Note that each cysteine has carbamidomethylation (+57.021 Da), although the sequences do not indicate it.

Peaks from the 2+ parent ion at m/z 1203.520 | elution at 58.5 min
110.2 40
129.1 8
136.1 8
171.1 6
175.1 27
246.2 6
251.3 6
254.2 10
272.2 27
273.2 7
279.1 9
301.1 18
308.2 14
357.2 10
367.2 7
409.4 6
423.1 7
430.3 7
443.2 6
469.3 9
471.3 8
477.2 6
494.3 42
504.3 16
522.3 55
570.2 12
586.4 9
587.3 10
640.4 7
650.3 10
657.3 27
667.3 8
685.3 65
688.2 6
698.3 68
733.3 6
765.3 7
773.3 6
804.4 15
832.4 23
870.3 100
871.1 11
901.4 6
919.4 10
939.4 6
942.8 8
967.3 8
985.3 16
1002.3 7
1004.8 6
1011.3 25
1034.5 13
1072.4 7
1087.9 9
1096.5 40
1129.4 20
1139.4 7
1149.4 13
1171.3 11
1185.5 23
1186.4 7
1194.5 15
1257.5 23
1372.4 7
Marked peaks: 110.2: H immonium | 136.1: Y immonium | 175.1: y1 | 254.2: b3-H2O | 272.2: b3 | 357.2: a4 | 367.2: b4-H2O | 469.3: y3 | 494.3: a5 | 504.3: b5-H2O | 522.3: b5 | 570.2: y4 | 657.3: a6 | 667.3: b6-H2O | 685.3: b6 | 698.3: y5 | 804.4: a7 | 832.4: b7 | 870.3: y7 | 871.1: y7 isotope | 901.4: b8-H2O | 919.4: b8 | 942.8: y16(2+) | 967.3: y8-H2O | 985.3: y8 | 1011.3: y17(2+) | 1034.5: b9 | 1072.4: y9 | 1096.5: y19(2+) | 1129.4: y10 | 1149.4: b10 | 1194.5: parent-H2O(2+) | 1257.5: y11 | 1372.4: y12
Top candidate: VDGLHYFSDDKGSDGDQTYMR
Match probability: 99%
Chemical formula: C102H148N28O38S
Intensity explained: 76%
Cleavages seen: 17 of 20
Neutral mass: 2405.025 Da
Order taken from the database: V1-D2, G15-D16, Y19-M20

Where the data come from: This one is from Salmonella phage SPN3US. Conditions of this sample: material: cells; medium: M9CA medium with glucose. Protease for the digest: trypsin. Instrument | Orbitrap Fusion Lumos. Fragment m/z values are accurate only to about 0.5.